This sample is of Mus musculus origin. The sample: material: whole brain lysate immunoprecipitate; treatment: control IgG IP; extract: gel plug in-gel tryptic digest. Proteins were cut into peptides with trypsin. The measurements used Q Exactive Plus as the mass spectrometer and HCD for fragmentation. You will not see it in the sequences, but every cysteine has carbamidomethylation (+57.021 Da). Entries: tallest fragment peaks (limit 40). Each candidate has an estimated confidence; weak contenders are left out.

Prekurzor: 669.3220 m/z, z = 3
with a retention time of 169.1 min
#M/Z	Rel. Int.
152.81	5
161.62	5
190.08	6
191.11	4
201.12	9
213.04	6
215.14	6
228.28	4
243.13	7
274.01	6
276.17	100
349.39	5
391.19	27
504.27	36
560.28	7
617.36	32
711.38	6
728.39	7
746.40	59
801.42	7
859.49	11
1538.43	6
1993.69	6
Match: DGLNDM(+15.99)WADLLELIDTR
Confidence in the match: 90%
Modified residues: oxidation on M6
Calculated mass: 2004.9463 Da
Bond coverage: 6 of 16
Protein match: Spectrin beta chain, erythrocytic (Sptb, P15508)
Measured neutral mass: 2004.944 Da
Order not fixed by the main ion series: D1-L10, T16-R17
Identified fragments: y2 +TR at 276.17; y3 +D at 391.19; y4 +I at 504.27; y5 +L at 617.36; y6 +E at 746.40; y7 +L at 859.49; y6-H2O at 728.39; int(LE-CO) at 215.14; int(LE) at 243.13